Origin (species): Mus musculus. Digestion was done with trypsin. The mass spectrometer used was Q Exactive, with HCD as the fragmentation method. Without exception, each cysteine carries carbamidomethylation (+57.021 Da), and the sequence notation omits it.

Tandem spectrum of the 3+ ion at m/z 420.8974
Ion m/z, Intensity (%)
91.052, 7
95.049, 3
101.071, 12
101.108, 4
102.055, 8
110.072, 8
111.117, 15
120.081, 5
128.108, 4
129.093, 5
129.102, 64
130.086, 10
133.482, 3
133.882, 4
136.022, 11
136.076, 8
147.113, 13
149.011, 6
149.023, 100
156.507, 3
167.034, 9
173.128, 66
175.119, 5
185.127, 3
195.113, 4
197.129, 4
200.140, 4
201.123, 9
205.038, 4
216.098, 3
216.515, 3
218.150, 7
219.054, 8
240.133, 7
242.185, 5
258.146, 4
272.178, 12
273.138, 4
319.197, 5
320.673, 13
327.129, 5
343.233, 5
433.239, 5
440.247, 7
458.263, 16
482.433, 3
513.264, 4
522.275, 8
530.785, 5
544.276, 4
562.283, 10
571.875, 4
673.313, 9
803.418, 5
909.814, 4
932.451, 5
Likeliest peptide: SLKEIQENTAK
Match probability: 0.99
Other candidates: none
Matched intensity: 49%
Cleavages seen: 7 of 10
Precursor neutral mass: 1259.670 Da
Peak identities:
immonium Q	101.071
immonium K	101.108
immonium E	102.055
y1-H2O	129.102
y1-NH3	130.086
y1	147.113
a2	173.128
y2-H2O	200.140
b2	201.123
y2	218.150
y3	319.197
y4	433.239
b4-H2O	440.247
b4	458.263
b9-H2O²⁺	513.264
b9²⁺	522.275
y9²⁺	530.785
y5-H2O	544.276
y5	562.283
y6-NH3	673.313
y7	803.418